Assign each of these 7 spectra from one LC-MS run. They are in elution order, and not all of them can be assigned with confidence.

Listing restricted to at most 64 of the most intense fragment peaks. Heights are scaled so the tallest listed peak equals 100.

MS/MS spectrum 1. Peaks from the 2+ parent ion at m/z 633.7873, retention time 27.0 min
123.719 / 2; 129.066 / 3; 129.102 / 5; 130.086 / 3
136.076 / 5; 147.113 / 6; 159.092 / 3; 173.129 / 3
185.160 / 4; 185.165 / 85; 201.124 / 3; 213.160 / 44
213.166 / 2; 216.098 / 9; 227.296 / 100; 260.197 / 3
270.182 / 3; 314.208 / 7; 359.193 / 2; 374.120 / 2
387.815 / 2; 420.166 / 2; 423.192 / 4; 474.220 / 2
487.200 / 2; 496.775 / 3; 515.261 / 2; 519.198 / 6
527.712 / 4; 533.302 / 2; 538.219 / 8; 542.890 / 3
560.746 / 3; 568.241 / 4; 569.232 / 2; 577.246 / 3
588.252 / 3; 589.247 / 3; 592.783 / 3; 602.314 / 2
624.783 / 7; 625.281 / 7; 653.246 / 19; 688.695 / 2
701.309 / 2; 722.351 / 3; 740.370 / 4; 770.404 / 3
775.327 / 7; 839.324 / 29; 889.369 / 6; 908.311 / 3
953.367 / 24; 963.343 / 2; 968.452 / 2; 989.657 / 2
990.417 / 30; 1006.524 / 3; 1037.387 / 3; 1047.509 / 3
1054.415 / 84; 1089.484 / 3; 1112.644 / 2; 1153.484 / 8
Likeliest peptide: GLVTGWDDM[+15.9949]EK (80%) / LGVTGWDDM[+15.9949]EK (10%)
The order of two neighbouring residues is in doubt.
Peak identities (first sequence):
y1-18	129.102
y1-17	130.086
y1	147.113
immonium W	159.092
b3	270.182
y3-64	359.193
y6^2	420.166
y3	423.192
y4-64	474.220
y4	538.219
y5-64	589.247
precursor-18^2	624.783
precursor-17^2	625.281
y5	653.246
y6-64	775.327
y6	839.324

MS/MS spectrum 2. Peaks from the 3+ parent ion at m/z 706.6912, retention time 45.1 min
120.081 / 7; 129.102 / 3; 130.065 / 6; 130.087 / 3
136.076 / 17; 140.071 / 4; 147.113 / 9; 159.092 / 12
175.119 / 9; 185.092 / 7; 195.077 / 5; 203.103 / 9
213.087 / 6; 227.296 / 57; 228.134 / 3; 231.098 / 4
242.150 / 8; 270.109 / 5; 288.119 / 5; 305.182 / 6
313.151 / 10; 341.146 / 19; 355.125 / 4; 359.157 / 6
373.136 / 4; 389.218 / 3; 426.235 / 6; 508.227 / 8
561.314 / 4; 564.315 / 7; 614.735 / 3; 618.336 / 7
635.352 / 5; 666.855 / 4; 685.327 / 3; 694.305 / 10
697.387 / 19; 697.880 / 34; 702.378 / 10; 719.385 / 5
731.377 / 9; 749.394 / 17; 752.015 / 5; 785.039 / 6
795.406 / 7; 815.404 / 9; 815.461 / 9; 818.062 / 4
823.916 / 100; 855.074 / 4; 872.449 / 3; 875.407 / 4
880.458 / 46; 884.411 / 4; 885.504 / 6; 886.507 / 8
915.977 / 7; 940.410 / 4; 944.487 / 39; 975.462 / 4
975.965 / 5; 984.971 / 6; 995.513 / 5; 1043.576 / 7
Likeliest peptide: ETGAIGQERVDNVNAFIER (99%)
Peak identities:
immonium F	120.081
y1	175.119
a2	203.103
b2-18	213.087
b2	231.098
internal GAI	242.150
b3-18	270.109
b3	288.119
b4-18	341.146
b4	359.157
y4	564.315
y5	635.352
y11^2	666.855
y12^2	731.377
y6	749.394
y13^2	795.406
y14-17^2	815.404
y14^2	823.916
y15^2	880.458
y16^2	915.977
y17^2	944.487

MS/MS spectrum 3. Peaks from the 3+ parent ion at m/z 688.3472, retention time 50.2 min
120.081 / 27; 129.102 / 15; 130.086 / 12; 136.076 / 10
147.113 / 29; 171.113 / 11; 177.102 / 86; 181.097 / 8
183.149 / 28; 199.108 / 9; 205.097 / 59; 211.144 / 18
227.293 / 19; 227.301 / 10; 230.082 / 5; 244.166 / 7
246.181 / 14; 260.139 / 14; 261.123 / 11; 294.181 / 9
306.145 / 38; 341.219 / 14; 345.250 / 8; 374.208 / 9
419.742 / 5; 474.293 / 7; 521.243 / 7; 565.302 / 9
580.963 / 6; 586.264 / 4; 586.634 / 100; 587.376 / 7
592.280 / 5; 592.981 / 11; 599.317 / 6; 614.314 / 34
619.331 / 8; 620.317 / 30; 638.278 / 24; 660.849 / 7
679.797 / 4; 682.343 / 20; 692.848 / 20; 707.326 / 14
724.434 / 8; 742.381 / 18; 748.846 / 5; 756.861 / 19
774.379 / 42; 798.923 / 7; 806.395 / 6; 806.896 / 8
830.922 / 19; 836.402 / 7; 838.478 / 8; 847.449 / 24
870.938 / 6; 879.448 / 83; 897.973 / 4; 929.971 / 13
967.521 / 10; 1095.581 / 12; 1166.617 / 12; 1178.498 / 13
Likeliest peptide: GFTPLYM[+15.9949]AAQENHLEVVK (99%)
Peak identities:
immonium F	120.081
y1-18	129.102
y1-17	130.086
immonium Y	136.076
y1	147.113
internal TP-28	171.113
a2	177.102
internal TP-18	181.097
internal PL-28	183.149
internal TP	199.108
b2	205.097
internal PL	211.144
y2	246.181
b3	306.145
y3	345.250
internal PLY	374.208
y7^2	419.742
y4	474.293
internal PLYM[+15.9949]	521.243
y15^3	586.634
y5	587.376
internal PLYM[+15.9949]A	592.280
y11^2	619.331
y16^3	620.317
y12-64^2	660.849
precursor-18^3	682.343
y12^2	692.848
y6	724.434
y13-64^2	742.381
y13^2	774.379
y14-64^2	798.923
y14^2	830.922
y7	838.478
y15-64^2	847.449
y15-17^2	870.938
y15^2	879.448
y16-64^2	897.973
y16^2	929.971
y8	967.521
y9	1095.581
y10	1166.617

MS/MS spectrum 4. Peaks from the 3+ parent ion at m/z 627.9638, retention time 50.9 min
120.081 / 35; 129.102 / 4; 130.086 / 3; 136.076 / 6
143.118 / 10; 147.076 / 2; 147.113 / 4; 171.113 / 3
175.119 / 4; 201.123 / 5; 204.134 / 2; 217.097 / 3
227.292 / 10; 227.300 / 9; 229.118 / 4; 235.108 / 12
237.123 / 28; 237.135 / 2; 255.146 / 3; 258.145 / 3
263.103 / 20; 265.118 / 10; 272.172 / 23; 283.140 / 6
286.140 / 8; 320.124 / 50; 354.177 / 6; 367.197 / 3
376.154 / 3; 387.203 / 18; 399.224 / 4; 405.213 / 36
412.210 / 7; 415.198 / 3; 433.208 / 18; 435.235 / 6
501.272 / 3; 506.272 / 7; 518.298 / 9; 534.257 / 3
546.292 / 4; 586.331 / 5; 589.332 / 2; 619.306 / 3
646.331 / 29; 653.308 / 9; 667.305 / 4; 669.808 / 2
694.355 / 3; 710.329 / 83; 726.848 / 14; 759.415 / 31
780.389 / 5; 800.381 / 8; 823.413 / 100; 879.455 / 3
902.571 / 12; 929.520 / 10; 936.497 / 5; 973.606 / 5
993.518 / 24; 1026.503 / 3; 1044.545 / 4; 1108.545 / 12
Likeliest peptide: no peptide assigned
Part of the spectrum fits: FDGILGM[+15.9949]AYPR, charge 2, m/z 628.31; its peaks: y1 175.119, b2 263.103, y2 272.172, b3 320.124, b4 433.208, y3 435.235, y4 506.272, b5 546.292, y5 653.308, y6 710.329, y7 823.413, y8 936.497, y9 993.518, y10 1108.545

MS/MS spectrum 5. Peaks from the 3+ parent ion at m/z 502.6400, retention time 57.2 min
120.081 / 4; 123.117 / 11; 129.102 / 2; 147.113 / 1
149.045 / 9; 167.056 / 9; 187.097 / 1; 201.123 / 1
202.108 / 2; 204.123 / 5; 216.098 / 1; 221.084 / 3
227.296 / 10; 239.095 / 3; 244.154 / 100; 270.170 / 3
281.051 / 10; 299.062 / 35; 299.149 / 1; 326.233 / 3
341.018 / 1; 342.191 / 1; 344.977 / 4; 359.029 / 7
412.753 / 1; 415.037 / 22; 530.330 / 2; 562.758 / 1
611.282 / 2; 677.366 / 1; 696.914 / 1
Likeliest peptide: LDQVIIHVGALSLK (60%)
Peak identities:
y1-18	129.102
y1	147.113
a2	201.123
y8^2	412.753
y13^2	696.914

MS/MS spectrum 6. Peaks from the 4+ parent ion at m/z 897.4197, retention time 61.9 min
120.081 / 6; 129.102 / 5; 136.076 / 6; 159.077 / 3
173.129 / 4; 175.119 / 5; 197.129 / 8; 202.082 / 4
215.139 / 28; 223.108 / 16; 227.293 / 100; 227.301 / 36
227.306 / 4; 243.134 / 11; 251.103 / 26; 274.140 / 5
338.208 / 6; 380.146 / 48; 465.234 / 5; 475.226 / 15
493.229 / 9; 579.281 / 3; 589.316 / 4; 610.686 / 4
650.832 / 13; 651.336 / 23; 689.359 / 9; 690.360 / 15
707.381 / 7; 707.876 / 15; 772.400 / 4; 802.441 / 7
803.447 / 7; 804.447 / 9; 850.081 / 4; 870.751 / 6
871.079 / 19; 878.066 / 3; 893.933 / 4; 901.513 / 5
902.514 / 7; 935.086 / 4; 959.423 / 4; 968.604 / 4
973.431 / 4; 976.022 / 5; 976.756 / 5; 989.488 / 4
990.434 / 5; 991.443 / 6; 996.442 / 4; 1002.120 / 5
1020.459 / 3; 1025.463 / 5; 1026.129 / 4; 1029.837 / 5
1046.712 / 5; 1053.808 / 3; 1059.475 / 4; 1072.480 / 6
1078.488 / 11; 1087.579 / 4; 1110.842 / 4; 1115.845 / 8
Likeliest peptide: no peptide assigned

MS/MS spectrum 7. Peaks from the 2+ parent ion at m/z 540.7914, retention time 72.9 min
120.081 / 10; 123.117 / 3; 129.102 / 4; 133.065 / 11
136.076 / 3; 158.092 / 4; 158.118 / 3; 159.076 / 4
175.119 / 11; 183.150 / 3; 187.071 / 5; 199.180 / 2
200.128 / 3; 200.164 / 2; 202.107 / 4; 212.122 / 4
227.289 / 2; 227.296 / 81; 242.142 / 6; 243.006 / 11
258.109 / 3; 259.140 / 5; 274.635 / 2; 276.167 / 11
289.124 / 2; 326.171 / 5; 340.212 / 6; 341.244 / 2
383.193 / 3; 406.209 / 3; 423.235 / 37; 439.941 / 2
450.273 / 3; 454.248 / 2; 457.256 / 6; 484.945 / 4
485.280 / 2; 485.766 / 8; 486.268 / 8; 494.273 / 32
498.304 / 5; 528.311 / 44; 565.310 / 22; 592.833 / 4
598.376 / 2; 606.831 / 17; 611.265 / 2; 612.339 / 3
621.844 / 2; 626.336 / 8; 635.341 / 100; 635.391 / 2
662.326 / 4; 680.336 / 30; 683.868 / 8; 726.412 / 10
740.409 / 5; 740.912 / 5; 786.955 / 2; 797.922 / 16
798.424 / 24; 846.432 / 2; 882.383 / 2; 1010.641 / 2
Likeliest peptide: not identified

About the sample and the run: The sample is from Homo sapiens. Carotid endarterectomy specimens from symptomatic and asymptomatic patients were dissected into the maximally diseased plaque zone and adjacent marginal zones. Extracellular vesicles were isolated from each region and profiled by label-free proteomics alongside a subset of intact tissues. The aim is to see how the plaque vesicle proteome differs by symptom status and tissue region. For digestion, trypsin was used. Setup: Orbitrap Exploris 480, HCD.